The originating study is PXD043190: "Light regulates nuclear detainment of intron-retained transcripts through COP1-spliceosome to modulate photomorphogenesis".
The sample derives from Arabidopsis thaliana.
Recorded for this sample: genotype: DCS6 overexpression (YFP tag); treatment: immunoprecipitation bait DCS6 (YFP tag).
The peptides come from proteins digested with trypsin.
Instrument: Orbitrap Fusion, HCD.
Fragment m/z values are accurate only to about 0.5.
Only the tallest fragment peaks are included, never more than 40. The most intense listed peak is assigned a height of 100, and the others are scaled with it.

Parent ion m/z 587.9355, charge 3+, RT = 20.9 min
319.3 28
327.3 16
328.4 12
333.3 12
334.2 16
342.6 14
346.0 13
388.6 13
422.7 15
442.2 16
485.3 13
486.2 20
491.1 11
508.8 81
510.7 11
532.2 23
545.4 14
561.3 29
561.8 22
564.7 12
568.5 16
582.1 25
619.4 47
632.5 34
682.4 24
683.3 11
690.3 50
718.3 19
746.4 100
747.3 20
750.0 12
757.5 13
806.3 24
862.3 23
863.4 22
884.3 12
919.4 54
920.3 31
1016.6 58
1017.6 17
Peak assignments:
m/z 532.2: y4
m/z 619.4: y5
m/z 690.3: y6
m/z 862.3: y8
m/z 919.4: y9
m/z 1016.6: y10
m/z 508.8: y10^2
m/z 485.3: b4
m/z 632.5: b5
m/z 746.4: b6
m/z 582.1: precursor-H2O^3
m/z 747.3: b6 isotope
m/z 920.3: y9 isotope
m/z 1017.6: y10 isotope
Likeliest peptide: RLTNM[Oxidation]NPGGDASNQDR
Estimated confidence: confident, 99%
Alternatives: nothing close
Monoisotopic mass: 1760.7860 Da
Precursor mass error: -0.8 ppm
Intensity explained: 58%
Bond coverage: 8 of 15
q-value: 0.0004
From protein: Transmembrane protein (At5g09995, Q8GW90)
Precursor neutral mass: 1760.785 Da
Stretches of unproven order: R1-N4, G9-D10, N13-R16